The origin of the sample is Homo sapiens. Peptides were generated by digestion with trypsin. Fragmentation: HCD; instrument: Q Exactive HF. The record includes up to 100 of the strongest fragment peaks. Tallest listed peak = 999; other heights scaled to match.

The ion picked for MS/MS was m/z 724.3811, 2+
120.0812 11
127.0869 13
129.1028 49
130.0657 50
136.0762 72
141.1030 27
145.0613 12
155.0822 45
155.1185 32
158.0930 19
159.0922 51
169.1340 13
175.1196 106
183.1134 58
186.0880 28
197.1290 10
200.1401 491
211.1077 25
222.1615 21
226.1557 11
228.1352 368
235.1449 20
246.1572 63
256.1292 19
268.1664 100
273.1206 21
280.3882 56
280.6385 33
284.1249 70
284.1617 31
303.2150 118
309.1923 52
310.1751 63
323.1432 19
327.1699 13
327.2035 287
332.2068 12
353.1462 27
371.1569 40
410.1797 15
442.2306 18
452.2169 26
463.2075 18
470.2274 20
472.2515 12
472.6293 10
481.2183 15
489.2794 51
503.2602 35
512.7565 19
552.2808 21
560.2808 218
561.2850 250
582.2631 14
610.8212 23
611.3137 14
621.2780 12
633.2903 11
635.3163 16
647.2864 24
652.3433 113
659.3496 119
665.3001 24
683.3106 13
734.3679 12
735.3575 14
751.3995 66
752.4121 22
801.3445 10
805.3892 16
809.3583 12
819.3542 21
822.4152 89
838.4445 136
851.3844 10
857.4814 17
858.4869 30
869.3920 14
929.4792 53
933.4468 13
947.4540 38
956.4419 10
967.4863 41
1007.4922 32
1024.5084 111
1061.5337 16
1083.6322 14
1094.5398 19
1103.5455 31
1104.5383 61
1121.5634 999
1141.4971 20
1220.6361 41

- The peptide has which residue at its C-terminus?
  Arginine, R.

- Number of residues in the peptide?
  The peptide is 13 residues long.

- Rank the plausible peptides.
  NLVPGESVYGEKR
Assignment confidence: 0.99
Alternatives: -

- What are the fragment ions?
  175.1196: y1+; 303.2150: y2+; 489.2794: y4+; 652.3433: y5+; 838.4445: y7+; 967.4863: y8+; 1024.5084: y9+; 512.7565: y9++; 1121.5634: y10+; 561.2850: y10++; 1220.6361: y11+; 610.8212: y11++; 228.1352: b2+; 327.2035: b3+; 158.0930: y1-NH3+; 472.2515: y4-NH3+; 635.3163: y5-NH3+; 1103.5455: y10-H2O+; 1104.5383: y10-NH3+; 552.2808: y10-H2O++; 211.1077: b2-NH3+; 309.1923: b3-H2O+; 310.1751: b3-NH3+; 200.1401: a2+; 127.0869: int PG-CO; 155.0822: int PG; 169.1340: int VP-CO; 197.1290: int VP; 284.1249: int PGE; 371.1569: int PGES; 470.2274: int PGESV; 633.2903: int PGESVY; 136.0762: immonium Y

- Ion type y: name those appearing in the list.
  y1, y2, y4, y5, y7, y8, y9, y10 and y11.

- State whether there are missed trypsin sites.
  missed=1; after K12.

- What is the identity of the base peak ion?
  m/z 1121.5634 is due to y10+, that is, the last 10 residues (PGESVYGEKR), charge 1+.

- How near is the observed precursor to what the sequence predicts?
  Theoretical m/z 724.3806; mass error +0.7 ppm.